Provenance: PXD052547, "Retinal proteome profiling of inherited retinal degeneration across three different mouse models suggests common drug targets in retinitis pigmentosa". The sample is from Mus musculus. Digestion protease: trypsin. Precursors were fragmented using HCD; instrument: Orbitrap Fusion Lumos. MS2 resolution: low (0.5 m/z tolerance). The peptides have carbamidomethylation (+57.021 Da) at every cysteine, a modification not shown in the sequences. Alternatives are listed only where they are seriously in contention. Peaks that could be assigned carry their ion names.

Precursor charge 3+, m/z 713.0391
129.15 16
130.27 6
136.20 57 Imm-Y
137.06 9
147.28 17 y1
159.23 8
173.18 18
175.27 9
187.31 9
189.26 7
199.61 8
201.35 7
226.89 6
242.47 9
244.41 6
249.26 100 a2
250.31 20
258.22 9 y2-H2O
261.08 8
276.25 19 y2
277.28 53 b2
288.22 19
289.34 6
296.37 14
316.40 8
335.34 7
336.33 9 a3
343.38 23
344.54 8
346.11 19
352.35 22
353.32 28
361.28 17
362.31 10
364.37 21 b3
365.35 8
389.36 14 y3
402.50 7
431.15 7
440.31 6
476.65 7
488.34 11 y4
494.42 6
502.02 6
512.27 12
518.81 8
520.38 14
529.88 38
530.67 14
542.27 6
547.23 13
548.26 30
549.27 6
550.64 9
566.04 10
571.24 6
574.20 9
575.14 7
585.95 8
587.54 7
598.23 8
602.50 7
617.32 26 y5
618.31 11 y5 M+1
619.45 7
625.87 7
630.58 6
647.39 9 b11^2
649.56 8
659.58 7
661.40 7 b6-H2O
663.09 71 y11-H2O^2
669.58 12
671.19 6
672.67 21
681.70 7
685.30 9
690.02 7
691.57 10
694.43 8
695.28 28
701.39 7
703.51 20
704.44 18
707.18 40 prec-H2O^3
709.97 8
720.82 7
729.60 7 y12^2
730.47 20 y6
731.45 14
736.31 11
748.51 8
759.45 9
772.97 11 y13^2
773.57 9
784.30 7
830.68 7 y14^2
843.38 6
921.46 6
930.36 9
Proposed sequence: LYSLDSDQKDQLIEVIEK with an M+1 precursor
Match confidence: 85%
PTMs: none; Formula: C94H154N22O34; Calculated monoisotopic mass: 2135.0998 Da; Cleavages seen: 12 of 17; Taxon: Mus musculus; Neutral mass: 2136.095 Da (M+1 peak); Stretches of unproven order: L1-Y2, D7-Q11